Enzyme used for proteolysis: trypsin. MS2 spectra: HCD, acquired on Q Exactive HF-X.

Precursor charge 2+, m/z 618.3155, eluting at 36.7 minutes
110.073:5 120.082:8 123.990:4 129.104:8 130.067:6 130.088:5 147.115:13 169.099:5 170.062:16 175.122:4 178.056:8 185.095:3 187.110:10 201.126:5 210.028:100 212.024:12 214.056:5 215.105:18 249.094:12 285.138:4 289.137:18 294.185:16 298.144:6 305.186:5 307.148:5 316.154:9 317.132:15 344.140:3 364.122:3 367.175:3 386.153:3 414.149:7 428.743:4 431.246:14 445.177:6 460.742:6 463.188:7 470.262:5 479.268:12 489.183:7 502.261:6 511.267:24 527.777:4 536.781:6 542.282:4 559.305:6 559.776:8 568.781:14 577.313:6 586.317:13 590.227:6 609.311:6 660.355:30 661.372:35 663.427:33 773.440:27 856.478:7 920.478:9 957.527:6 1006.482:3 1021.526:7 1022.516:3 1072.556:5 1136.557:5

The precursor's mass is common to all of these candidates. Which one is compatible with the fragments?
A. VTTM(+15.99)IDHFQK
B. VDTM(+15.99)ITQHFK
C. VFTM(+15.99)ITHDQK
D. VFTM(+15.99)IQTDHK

Candidate B: VDTM(+15.99)ITQHFK. Matched b and y ions stand at 5 for A, 15 for B, 3 for C and 3 for D.

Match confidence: high, 99%
Peak labels: y1 at 147.115, y2 at 294.185, y3 at 431.246, y4 at 559.305, y5 at 660.355, y6 at 773.440, y7 at 920.478, y7^2 at 460.742, y8 at 1021.526, y8^2 at 511.267, y9 at 1136.557, y9^2 at 568.781, b2 at 215.105, b3 at 316.154, b4 at 463.188, y1-H2O at 129.104, y1-NH3 at 130.088, y4-NH3 at 542.282, y7-CH4SO at 856.478, y7-CH4SO^2 at 428.743, y8-CH4SO at 957.527, y8-CH4SO^2 at 479.268, y8-H2O^2 at 502.261, y9-CH4SO at 1072.556, y9-CH4SO^2 at 536.781, y9-H2O^2 at 559.776, b3-H2O at 298.144, b4-H2O at 445.177, a2 at 187.110, p-CH4SO^2 at 586.317, p-H2O^2 at 609.311, DTM(+15.99) internal at 364.122, TQH internal at 367.175, Imm-H at 110.073, Imm-F at 120.082